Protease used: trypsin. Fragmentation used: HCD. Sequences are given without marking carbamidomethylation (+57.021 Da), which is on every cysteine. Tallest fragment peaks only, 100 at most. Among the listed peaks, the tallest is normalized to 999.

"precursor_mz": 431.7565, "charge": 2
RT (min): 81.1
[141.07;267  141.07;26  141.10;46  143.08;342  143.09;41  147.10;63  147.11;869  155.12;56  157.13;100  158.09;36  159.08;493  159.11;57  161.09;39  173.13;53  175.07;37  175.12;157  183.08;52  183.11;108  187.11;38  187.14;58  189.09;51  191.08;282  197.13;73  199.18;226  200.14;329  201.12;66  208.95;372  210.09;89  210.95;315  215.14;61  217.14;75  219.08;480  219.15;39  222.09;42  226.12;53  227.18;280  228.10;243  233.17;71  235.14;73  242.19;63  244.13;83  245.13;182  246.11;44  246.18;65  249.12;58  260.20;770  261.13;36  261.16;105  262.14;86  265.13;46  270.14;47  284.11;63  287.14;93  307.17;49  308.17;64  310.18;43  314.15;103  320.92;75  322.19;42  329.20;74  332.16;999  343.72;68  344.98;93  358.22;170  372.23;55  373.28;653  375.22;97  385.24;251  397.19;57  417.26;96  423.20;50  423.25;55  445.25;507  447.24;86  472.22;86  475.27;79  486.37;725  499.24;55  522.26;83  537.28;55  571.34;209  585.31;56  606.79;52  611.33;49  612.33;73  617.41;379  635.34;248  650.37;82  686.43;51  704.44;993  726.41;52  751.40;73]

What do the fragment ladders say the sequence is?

From precursor m/z 431.7565 and charge 2+, the neutral mass comes to 861.498 Da.

y ions, from the C-terminus, starting at water plus a proton (19.018):
y1 147.11: +128.09 = K
y2 260.20: +113.09 = L/I
y3 373.28: +113.08 = L/I
y4 486.37: +113.09 = L/I
y5 617.41: +131.04 = M
y6 704.44: +87.03 = S
Going from the last y ion to the whole peptide (MH+): 158.07 = a gap consistent with A + S, or G + T

b-ion series, N-terminus onward, starting at 1.007 (a proton):
b2 159.08: +158.07 = a gap consistent with A + S, or G + T
b3 246.11: +87.03 = S

Sequence with mass gaps: {158.07}SMLLLK. Leu and Ile weigh the same, so both are written L.

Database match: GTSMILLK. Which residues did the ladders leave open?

GT weighs 158.069, for the gap of 158.07.
Peptide mass: 861.499 Da (calculated).

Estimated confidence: almost certain
Marked peaks:
mz,ion
141.07,b2-H2O
147.11,y1
159.08,b2
228.10,b3-H2O
242.19,y2-H2O
246.11,b3
260.20,y2
314.15,internal SMI-H2O
332.16,internal SMI
343.72,y6-H2O²⁺
358.22,internal MIL
373.28,y3
445.25,internal SMIL
472.22,b5-H2O
486.37,y4
585.31,b6-H2O
617.41,y5
686.43,y6-H2O
704.44,y6